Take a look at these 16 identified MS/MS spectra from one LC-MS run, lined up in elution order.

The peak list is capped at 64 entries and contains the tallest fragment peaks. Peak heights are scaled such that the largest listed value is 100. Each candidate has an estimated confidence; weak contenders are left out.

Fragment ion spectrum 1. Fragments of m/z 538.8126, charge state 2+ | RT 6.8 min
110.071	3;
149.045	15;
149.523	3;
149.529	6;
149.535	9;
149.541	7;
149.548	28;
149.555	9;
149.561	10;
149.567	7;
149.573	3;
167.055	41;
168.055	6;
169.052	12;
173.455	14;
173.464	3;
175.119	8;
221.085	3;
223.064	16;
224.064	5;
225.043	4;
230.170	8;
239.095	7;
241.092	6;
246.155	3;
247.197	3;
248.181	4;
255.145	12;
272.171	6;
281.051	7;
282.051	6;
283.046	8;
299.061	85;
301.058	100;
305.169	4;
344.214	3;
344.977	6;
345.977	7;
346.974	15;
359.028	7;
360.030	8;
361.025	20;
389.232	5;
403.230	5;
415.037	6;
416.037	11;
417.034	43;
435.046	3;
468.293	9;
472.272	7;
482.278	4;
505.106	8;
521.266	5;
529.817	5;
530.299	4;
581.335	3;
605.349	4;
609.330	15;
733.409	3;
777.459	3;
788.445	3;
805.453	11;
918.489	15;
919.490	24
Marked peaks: 609.330 = b3 | 255.145 = y2-NH3 | 805.453 = b5 | 468.293 = y4 | 230.170 = intact tag | 175.119 = y1 | 472.272 = b2 | 272.171 = y2 | 403.230 = b5++ | 530.299 = precursor-NH3++ | 605.349 = y5 | 110.071 = Imm-H | 777.459 = a5 | 581.335 = a3 | 733.409 = y6 | 344.214 = b1
Top hit: [TMT6plex]-NQHPVPR, 0.90

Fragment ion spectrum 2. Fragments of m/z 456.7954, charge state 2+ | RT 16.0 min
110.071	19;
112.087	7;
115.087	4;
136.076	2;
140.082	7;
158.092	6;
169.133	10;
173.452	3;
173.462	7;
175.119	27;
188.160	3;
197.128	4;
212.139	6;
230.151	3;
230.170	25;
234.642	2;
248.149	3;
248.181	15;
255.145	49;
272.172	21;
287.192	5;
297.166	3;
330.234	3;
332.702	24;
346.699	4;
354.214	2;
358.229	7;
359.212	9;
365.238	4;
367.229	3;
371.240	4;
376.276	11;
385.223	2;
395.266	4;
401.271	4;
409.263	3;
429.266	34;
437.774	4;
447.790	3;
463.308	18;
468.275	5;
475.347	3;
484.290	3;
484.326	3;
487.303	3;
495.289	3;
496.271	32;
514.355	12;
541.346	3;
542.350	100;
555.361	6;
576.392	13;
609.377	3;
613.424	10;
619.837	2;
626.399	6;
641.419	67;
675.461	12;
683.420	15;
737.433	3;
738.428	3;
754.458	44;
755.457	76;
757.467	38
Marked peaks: 542.350 = b4 | 641.419 = b5 | 255.145 = y2-NH3 | 429.266 = b3 | 175.119 = y1 | 230.170 = intact tag | 272.172 = y2 | 514.355 = a4 | 613.424 = a5 | 169.133 = internal VP-CO | 358.229 = b2 | 112.087 = Imm-R-NH3 | 158.092 = y1-NH3 | 626.399 = y6 | 555.361 = y5 | 287.192 = b1 | 197.128 = internal VP | 371.240 = y3 | 401.271 = a3 | 609.377 = y6-NH3 | 330.234 = a2 | 484.326 = y4 | 447.790 = precursor-H2O++ | 354.214 = y3-NH3
Top hit: [TMT6plex]-GAALVPR, 0.99

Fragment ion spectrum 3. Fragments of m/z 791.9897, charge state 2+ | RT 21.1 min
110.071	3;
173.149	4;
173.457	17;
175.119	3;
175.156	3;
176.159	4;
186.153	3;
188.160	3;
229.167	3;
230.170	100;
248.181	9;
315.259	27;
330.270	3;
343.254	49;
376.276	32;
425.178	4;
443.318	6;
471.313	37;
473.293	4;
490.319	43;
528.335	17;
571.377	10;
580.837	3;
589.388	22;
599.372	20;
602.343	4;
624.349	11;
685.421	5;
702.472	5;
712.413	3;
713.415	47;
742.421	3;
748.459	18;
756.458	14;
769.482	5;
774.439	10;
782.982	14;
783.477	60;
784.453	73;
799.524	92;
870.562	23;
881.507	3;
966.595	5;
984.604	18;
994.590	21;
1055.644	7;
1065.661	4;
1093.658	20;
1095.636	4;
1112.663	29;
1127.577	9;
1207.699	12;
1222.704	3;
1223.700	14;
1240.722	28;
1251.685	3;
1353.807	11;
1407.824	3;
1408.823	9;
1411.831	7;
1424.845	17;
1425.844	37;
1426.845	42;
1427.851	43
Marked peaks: 230.170 = intact tag | 799.524 = y5 | 784.453 = b6 | 783.477 = precursor-NH3++ | 343.254 = b1 | 713.415 = b5 | 490.319 = y2 | 471.313 = b2 | 376.276 = y1 | 1112.663 = y9 | 1240.722 = y10 | 315.259 = a1 | 870.562 = y6 | 589.388 = y3 | 994.590 = b8 | 599.372 = b4 | 1093.658 = b9 | 984.604 = y7 | 528.335 = b3 | 756.458 = a6 | 782.982 = precursor-H2O++ | 1223.700 = y10-NH3 | 1207.699 = b10 | 571.377 = y3-H2O | 1055.644 = y8 | 443.318 = a2 | 966.595 = a8 | 702.472 = y4 | 685.421 = a5 | 1065.661 = a9 | 1095.636 = y9-NH3 | 473.293 = y2-NH3 | 881.507 = b7
Top hit: [TMT6plex]-IQGANAPLVNK[TMT6plex], 0.99

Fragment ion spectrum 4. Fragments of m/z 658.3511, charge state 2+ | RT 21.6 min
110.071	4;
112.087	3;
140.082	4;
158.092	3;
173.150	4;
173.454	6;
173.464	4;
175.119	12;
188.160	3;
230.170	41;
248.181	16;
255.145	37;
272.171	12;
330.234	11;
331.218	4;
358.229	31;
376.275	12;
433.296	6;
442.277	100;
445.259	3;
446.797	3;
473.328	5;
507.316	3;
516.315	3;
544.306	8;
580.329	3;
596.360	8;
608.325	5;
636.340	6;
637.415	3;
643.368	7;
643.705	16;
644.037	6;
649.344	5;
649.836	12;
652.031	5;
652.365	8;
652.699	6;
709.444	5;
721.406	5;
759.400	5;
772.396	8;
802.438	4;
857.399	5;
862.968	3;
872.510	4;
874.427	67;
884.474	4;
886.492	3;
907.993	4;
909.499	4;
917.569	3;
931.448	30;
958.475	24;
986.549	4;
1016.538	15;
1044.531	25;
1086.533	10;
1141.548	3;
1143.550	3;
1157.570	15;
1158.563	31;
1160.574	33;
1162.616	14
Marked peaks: 442.277 = y4 | 874.427 = b5 | 230.170 = intact tag | 255.145 = y2-NH3 | 358.229 = b1 | 931.448 = b6 | 1044.531 = b7 | 958.475 = y8 | 1016.538 = a7 | 272.171 = y2 | 649.836 = precursor-NH3++ | 175.119 = y1 | 330.234 = a1 | 544.306 = b2 | 772.396 = y7 | 649.344 = precursor-H2O++ | 759.400 = b4 | 857.399 = b5-NH3 | 158.092 = y1-NH3 | 112.087 = Imm-R-NH3 | 516.315 = a2
Top hit: [TMT6plex]-QWNTDGLPR, 0.99

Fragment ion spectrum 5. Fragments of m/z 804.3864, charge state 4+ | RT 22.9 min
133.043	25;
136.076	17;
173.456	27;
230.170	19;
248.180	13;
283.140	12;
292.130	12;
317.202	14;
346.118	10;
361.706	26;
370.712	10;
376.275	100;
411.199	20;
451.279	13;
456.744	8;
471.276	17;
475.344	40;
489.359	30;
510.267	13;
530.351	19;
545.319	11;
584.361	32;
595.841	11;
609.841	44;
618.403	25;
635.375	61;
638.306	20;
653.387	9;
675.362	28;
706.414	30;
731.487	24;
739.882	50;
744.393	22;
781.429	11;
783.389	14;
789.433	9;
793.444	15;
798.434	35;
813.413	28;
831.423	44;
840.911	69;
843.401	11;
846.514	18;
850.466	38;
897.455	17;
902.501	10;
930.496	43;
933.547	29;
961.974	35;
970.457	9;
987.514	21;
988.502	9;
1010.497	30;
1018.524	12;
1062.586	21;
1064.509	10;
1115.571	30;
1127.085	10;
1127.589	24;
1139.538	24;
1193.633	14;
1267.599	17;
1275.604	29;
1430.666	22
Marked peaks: 376.275 = y1 | 635.375 = y3 | 831.423 = b6 | 930.496 = b7 | 475.344 = y2 | 850.466 = y6 | 584.361 = b4 | 706.414 = y4 | 1010.497 = y7 | 1115.571 = b9 | 1275.604 = b10 | 813.413 = b6-H2O | 133.043 = Imm-C(cam) | 1139.538 = y8 | 744.393 = b5 | 1430.666 = y10 | 987.514 = b8 | 411.199 = internal PANQ | 230.170 = intact tag | 1267.599 = y9 | 471.276 = b3 | 136.076 = Imm-Y | 793.444 = y5 | 317.202 = b1 | 510.267 = internal PANQV | 292.130 = internal YQ | 283.140 = internal PAN | 346.118 = internal GQC[Carbamidomethyl] | 902.501 = a7 | 970.457 = y15++
Top hit: [TMT6plex]-SPGLC[Carbamidomethyl]SVGQC[Carbamidomethyl]PANQVYQEC[Carbamidomethyl]GSAC[Carbamidomethyl]VK[TMT6plex], 0.99

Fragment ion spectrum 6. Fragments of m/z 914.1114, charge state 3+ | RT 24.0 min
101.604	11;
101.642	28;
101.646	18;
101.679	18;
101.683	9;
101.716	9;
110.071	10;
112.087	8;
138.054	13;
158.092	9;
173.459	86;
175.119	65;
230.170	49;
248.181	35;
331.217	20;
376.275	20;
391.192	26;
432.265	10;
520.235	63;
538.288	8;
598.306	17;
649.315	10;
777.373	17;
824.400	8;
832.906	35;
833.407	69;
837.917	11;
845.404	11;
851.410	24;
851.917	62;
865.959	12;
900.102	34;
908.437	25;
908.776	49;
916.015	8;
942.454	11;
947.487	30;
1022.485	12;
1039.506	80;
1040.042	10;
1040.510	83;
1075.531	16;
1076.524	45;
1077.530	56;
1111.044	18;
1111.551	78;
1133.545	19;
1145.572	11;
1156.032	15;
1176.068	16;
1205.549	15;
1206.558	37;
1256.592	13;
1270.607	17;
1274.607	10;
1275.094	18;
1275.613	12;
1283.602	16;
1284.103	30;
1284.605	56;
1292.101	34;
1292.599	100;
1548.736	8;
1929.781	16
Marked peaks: 1040.510 = y9 iso1 | 1039.506 = y9 | 833.407 = y14++ iso1 | 175.119 = y1 | 520.235 = y4 | 1284.605 = b21++ iso2 | 1077.530 = b8 iso1 | 230.170 = intact tag | 908.776 = precursor-NH3+++ iso1 | 1076.524 = b8 | 832.906 = y14++ | 947.487 = b7 | 1284.103 = b21++ iso1 | 391.192 = y3 | 908.437 = precursor-NH3+++ | 851.410 = b13++ | 331.217 = b1 | 1133.545 = b9 | 1111.044 = b18++ | 1275.094 = b21-NH3++ | 777.373 = b5 | 598.306 = y10++ | 1283.602 = b21++ | 1205.549 = y21++ | 1022.485 = y9-NH3 | 845.404 = y7 | 942.454 = y8 | 432.265 = b2 | 649.315 = b4 | 1274.607 = b21-H2O++ | 158.092 = y1-NH3 | 112.087 = Imm-R-NH3 | 824.400 = y14-NH3++
Top hit: [TMT6plex]-TTC[Carbamidomethyl]GQGLEGPWERPPPLDESER, 0.99

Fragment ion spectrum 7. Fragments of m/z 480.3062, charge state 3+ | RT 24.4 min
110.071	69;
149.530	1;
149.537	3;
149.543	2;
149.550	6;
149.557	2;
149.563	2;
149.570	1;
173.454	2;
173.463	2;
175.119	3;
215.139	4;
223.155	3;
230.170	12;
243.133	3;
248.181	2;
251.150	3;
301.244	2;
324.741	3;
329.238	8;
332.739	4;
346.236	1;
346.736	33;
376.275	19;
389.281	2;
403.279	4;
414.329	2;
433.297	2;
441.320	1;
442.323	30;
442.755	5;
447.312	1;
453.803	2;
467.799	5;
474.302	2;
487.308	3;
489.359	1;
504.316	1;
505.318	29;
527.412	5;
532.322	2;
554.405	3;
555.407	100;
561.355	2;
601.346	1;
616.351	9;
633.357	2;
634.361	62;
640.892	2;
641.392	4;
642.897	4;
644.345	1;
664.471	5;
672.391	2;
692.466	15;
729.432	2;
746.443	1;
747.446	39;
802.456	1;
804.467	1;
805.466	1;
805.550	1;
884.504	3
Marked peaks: 555.407 = b3 | 110.071 = Imm-H | 634.361 = y3 | 747.446 = y4 | 346.736 = b4++ | 442.323 = b2 | 505.318 = y2 | 376.275 = y1 | 692.466 = b4 | 230.170 = intact tag | 616.351 = y3-H2O | 329.238 = b1 | 527.412 = a3 | 442.755 = y5++ | 664.471 = a4 | 467.799 = b6++ | 215.139 = internal LE-CO | 403.279 = b5++ | 251.150 = internal LH | 243.133 = internal LE | 884.504 = y5 | 223.155 = internal LH-CO | 487.308 = y2-H2O | 301.244 = a1 | 474.302 = precursor-H2O+++ | 414.329 = a2 | 532.322 = b7++ | 729.432 = y4-H2O | 805.550 = b5
Top hit: [TMT6plex]-VLLHLEEK[TMT6plex], 0.99

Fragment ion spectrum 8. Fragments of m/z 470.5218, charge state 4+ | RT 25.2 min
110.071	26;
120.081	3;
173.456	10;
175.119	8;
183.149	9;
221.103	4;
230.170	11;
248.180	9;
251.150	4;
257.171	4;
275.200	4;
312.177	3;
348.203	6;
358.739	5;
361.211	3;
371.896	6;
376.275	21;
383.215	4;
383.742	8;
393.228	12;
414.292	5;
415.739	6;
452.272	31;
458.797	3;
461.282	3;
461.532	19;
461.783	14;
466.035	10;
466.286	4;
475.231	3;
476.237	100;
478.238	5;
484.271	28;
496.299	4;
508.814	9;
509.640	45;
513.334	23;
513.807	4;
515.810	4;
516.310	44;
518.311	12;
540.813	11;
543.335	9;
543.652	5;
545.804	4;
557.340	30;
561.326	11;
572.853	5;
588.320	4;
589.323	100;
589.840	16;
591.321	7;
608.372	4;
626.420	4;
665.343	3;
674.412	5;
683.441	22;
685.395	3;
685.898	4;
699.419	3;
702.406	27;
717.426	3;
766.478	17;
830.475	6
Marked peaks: 476.237 = b2 | 589.323 = b3 | 452.272 = y6-CH4SO++ | 484.271 = y6++ | 702.406 = b4 | 110.071 = Imm-H | 513.334 = y2 | 683.441 = y4 | 376.275 = y1 | 766.478 = y5-CH4SO | 393.228 = y8+++ | 540.813 = y7++ | 561.326 = a3 | 230.170 = intact tag | 508.814 = y7-CH4SO++ | 383.742 = y5-CH4SO++ | 348.203 = internal PLH | 830.475 = y5 | 415.739 = y5++ | 674.412 = a4 | 257.171 = y2++ | 626.420 = y3 | 251.150 = internal LH | 361.211 = b1 | 665.343 = internal PLHM[Oxidation]GL
Top hit: [TMT6plex]-MDLLPLHM[Oxidation]GLHK[TMT6plex], 0.99

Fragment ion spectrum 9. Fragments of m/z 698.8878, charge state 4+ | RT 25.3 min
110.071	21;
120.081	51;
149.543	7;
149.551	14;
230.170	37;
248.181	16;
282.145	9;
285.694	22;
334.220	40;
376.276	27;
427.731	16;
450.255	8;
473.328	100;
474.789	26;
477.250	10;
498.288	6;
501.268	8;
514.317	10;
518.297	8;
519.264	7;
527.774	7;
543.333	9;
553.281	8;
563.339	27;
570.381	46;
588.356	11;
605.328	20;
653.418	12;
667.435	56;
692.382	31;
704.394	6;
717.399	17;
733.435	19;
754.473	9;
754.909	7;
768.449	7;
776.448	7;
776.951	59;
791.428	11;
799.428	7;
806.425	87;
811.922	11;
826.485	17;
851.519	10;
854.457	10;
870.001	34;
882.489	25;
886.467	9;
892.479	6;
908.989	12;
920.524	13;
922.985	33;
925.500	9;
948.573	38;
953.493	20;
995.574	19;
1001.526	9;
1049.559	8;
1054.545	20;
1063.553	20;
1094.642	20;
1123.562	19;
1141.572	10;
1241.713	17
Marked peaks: 473.328 = y2 | 806.425 = b5 | 776.951 = y10++ | 667.435 = y4 | 120.081 = Imm-F | 570.381 = y3 | 334.220 = y4++ | 948.573 = y7 | 230.170 = intact tag | 870.001 = y12++ | 922.985 = b12++ | 692.382 = b4 | 563.339 = b3 | 376.276 = y1 | 474.789 = y7++ | 285.694 = y3++ | 953.493 = b6 | 605.328 = internal SC[Carbamidomethyl]K[TMT6plex] | 1063.553 = b15++ | 1054.545 = b7 | 1123.562 = b8-H2O | 733.435 = y9++ | 826.485 = y11++ | 920.524 = y13++ | 653.418 = y8++ | 1141.572 = b8 | 851.519 = y6 | 754.473 = y5 | 925.500 = a6 | 282.145 = internal PPS | 518.297 = internal C[Carbamidomethyl]K[TMT6plex] | 450.255 = b2 | 704.394 = internal VSC[Carbamidomethyl]K[TMT6plex]
Top hit: [TMT6plex]-YGIENFTSVSC[Carbamidomethyl]K[TMT6plex]PPSPPPK[TMT6plex], 0.99

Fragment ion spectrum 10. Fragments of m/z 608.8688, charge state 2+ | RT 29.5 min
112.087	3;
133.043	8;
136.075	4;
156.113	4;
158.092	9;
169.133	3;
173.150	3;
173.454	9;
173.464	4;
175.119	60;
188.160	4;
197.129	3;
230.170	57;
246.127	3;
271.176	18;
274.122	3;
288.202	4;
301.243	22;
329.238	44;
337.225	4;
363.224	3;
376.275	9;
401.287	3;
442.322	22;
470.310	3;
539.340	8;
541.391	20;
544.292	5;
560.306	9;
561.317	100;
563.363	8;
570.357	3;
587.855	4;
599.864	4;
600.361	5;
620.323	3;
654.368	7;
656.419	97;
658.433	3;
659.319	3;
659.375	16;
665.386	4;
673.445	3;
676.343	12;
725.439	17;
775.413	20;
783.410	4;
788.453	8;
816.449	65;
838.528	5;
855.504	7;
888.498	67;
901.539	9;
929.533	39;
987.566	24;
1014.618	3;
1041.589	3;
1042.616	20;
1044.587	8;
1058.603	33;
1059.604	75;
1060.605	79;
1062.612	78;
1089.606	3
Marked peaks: 561.317 = y4 | 656.419 = b4 | 888.498 = y7 | 816.449 = b5 | 175.119 = y1 | 230.170 = intact tag | 329.238 = b1 | 929.533 = b6 | 301.243 = a1 | 442.322 = b2 | 775.413 = y6 | 541.391 = b3 | 1042.616 = b7 | 271.176 = y2-NH3 | 676.343 = y5 | 158.092 = y1-NH3 | 901.539 = a6 | 133.043 = Imm-C(cam) | 788.453 = a5 | 600.361 = precursor-H2O++ iso1 | 544.292 = y4-NH3 | 288.202 = y2 | 599.864 = precursor-H2O++ | 112.087 = Imm-R-NH3 | 274.122 = internal C[Carbamidomethyl]I | 246.127 = internal C[Carbamidomethyl]I-CO | 659.319 = y5-NH3 | 401.287 = y3 | 1014.618 = a7
Top hit: [TMT6plex]-VLVDC[Carbamidomethyl]ILR, 0.99

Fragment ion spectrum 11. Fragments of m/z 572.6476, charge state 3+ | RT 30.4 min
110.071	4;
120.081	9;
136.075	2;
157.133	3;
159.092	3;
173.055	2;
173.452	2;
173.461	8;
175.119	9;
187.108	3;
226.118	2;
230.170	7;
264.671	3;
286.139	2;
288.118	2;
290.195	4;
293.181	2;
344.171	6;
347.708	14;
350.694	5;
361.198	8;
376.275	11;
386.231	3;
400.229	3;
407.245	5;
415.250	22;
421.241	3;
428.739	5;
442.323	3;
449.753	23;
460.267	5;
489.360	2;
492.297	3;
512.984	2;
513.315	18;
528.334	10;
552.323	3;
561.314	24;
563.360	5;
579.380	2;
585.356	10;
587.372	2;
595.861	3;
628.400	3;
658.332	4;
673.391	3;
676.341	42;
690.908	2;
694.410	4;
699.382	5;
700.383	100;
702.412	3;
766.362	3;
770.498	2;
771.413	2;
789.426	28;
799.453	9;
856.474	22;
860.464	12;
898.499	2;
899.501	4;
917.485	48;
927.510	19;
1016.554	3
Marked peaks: 700.383 = b5 | 917.485 = y8 | 676.341 = y5 | 789.426 = y6 | 561.314 = y4 | 856.474 = b7 | 415.250 = b2 | 927.510 = b8 | 860.464 = y7 | 528.334 = b3 | 585.356 = b4 | 175.119 = y1 | 799.453 = b6 | 361.198 = y2 | 230.170 = intact tag | 344.171 = y2-NH3 | 460.267 = y3 | 658.332 = y5-H2O | 159.092 = Imm-W | 1016.554 = y9 | 771.413 = y6-H2O | 173.055 = internal GD | 286.139 = internal LGD
Top hit: [TMT6plex]-GQLGDVGALDTVWR, 0.99

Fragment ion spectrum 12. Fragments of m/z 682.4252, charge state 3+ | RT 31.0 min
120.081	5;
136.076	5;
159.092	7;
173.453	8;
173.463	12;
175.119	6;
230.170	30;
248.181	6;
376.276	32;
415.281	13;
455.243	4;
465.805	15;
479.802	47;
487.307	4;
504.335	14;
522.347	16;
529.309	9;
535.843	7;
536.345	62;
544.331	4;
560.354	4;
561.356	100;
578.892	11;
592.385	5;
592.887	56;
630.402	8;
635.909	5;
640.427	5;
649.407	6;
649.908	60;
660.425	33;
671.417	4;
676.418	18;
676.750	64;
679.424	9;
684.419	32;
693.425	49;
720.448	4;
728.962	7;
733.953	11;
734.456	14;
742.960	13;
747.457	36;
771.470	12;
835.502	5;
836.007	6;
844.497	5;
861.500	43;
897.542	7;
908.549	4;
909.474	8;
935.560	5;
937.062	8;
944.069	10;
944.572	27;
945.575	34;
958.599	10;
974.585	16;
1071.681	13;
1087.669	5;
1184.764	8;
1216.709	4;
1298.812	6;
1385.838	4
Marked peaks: 561.356 = y3 | 676.750 = precursor-NH3+++ | 536.345 = b5++ | 649.908 = b7++ | 592.887 = b6++ | 693.425 = b8++ | 479.802 = b4++ | 861.500 = y6 | 747.457 = y5 | 660.425 = y4 | 376.276 = y1 | 684.419 = b8-H2O++ | 230.170 = intact tag | 676.418 = precursor-H2O+++ | 974.585 = y7 | 504.335 = y2 | 734.456 = b9-H2O++ iso1 | 415.281 = b3++ | 742.960 = b9++ | 1071.681 = b5 | 771.470 = b10++ | 733.953 = b9-H2O++ | 958.599 = b4 | 1184.764 = b6 | 836.007 = b11++ iso1 | 1298.812 = b7 | 1087.669 = y8 | 835.502 = b11++ | 1216.709 = y9 | 487.307 = y2-NH3 | 1385.838 = b8
Top hit: [TMT6plex]-K[TMT6plex]LEELLNSVGQK[TMT6plex], 0.99

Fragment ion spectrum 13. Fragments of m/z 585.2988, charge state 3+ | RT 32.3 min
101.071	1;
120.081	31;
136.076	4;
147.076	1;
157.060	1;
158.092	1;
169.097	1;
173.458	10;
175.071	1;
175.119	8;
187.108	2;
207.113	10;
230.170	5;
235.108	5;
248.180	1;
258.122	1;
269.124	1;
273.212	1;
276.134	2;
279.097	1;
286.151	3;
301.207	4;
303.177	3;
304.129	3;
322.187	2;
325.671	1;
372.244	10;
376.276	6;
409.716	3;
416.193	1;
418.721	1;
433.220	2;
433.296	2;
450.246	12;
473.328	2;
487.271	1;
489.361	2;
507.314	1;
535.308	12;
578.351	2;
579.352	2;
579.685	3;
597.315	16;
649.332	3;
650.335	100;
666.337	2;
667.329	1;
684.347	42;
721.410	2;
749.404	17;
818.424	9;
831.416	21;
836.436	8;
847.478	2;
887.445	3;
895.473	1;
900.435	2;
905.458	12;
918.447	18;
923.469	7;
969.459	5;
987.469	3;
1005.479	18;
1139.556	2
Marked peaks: 650.335 = b4 | 684.347 = y5 | 120.081 = Imm-F | 831.416 = y6 | 918.447 = y7 | 1005.479 = y8 | 749.404 = b5 | 597.315 = y4 | 905.458 = b7-H2O | 535.308 = b3 | 450.246 = y3 | 372.244 = b2 | 207.113 = internal AY-CO | 818.424 = b6-H2O | 836.436 = b6 | 175.119 = y1 | 923.469 = b7 | 230.170 = intact tag | 235.108 = internal AY | 136.076 = Imm-Y | 301.207 = b1 | 303.177 = y2 | 987.469 = y8-H2O | 286.151 = y2-NH3 | 433.220 = y3-NH3 | 721.410 = a5 | 276.134 = internal FQ | 187.108 = internal VS | 900.435 = y7-H2O | 666.337 = y5-H2O | 1139.556 = b9-H2O | 147.076 = internal SS-CO | 175.071 = internal SS | 273.212 = a1 | 895.473 = a7 | 158.092 = y1-NH3 | 169.097 = internal VS-H2O | 279.097 = internal YD | 507.314 = a3 | 157.060 = internal SS-H2O | 101.071 = Imm-Q
Top hit: [TMT6plex]-AAYDVSSFSFFQR, 0.99

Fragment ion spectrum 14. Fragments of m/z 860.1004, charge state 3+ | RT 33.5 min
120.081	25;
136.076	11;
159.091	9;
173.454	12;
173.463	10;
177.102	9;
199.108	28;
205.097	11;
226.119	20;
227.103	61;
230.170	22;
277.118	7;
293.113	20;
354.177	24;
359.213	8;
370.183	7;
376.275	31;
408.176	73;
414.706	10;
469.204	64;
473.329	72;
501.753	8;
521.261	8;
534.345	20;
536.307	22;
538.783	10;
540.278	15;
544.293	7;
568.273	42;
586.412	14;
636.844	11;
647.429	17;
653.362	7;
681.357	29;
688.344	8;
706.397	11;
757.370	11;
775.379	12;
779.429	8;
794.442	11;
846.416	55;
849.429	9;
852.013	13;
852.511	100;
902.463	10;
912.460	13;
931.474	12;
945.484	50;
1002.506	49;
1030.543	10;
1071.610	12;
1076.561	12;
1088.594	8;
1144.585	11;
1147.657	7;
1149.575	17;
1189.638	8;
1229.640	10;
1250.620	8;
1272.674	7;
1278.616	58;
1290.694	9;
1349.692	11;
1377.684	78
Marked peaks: 1377.684 = b12 | 408.176 = y3 | 469.204 = internal PQQD | 1278.616 = b11 | 846.416 = b7 | 945.484 = b8 | 1002.506 = b9 | 568.273 = internal PQQDV | 681.357 = internal PQQDVI | 120.081 = Imm-F | 354.177 = internal PQQ | 230.170 = intact tag | 293.113 = y2-H2O | 1149.575 = b10 | 775.379 = b6 | 1349.692 = a12 | 757.370 = b6-H2O | 136.076 = Imm-Y | 1250.620 = a11 | 688.344 = b5 | 521.261 = y4 | 359.213 = b1 | 544.293 = b3
Top hit: [TMT6plex]-EGQGSSAVGFEVPQQDVILPEY, 0.99

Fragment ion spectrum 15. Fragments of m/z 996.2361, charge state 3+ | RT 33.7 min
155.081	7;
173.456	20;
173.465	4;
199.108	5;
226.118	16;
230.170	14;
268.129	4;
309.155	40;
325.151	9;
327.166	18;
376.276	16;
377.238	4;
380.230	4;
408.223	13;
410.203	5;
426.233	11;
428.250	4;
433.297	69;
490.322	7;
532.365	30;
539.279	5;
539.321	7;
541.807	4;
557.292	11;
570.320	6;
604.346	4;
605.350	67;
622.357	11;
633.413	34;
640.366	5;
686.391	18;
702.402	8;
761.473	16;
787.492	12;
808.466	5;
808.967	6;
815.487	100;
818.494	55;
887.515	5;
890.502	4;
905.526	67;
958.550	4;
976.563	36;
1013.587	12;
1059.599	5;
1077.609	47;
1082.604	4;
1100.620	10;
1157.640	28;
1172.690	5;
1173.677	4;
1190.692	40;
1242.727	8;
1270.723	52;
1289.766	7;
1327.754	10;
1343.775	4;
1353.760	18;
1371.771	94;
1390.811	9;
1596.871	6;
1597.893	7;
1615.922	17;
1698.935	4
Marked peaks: 815.487 = b5 | 1371.771 = b11 | 433.297 = y2 | 605.350 = b3 | 905.526 = y7 | 818.494 = y6 | 1270.723 = b10 | 1077.609 = y9 | 1190.692 = y10 | 976.563 = y8 | 633.413 = y4 | 532.365 = y3 | 1157.640 = b9 | 327.166 = internal TPGA | 1353.760 = b11-H2O | 1615.922 = y15 | 226.118 = internal PGA | 376.276 = y1 | 761.473 = y5 | 230.170 = intact tag | 1013.587 = b7 | 787.492 = a5 | 426.233 = internal PGATV | 557.292 = internal PTSGIT | 1100.620 = b8 | 1390.811 = y12 | 702.402 = b4 | 1242.727 = a10 | 539.321 = internal PGATVL | 490.322 = b2 | 155.081 = internal PG | 1289.766 = y11 | 1596.871 = b14 | 808.967 = y15++ iso1 | 1059.599 = y9-H2O | 1172.690 = y10-H2O | 199.108 = internal PT | 887.515 = y7-H2O | 808.466 = y15++ | 1173.677 = y10-NH3 | 1343.775 = a11 | 377.238 = b1 | 1082.604 = b8-H2O | 958.550 = y8-H2O
Top hit: [TMT6plex]-FLDPLPTSGITPGATVLTASGQTVGK[TMT6plex], 0.99

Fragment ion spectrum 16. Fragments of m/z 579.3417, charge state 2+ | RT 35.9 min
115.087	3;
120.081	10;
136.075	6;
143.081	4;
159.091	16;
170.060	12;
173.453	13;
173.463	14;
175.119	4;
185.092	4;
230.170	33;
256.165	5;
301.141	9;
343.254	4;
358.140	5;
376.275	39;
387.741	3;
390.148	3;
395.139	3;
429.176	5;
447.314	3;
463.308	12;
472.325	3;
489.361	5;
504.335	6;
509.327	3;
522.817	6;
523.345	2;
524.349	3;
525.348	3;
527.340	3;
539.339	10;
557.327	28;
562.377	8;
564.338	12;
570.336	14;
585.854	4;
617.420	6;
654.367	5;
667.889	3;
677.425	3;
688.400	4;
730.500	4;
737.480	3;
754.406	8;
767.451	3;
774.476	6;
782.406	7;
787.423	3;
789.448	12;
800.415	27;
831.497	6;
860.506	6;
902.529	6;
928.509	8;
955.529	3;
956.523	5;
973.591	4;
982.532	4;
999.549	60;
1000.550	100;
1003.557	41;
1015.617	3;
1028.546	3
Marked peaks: 376.275 = y1 | 230.170 = intact tag | 570.336 = precursor-H2O++ | 754.406 = a8 | 782.406 = b8 | 860.506 = y6 | 617.420 = y4 | 522.817 = y8++ | 185.092 = b2 | 973.591 = y7 | 447.314 = y2
Top hit: [Acetyl]-AAIQDGLAK[TMT6plex], 0.90

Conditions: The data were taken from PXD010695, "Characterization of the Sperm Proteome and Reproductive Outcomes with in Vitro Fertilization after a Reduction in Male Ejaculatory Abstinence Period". This sample is of Homo sapiens origin. Conditions of this sample: material: sperm from semen; clinical group: normal. Proteins were subjected to digestion with trypsin. Instrument used: Orbitrap Fusion. Fragmentation used: HCD.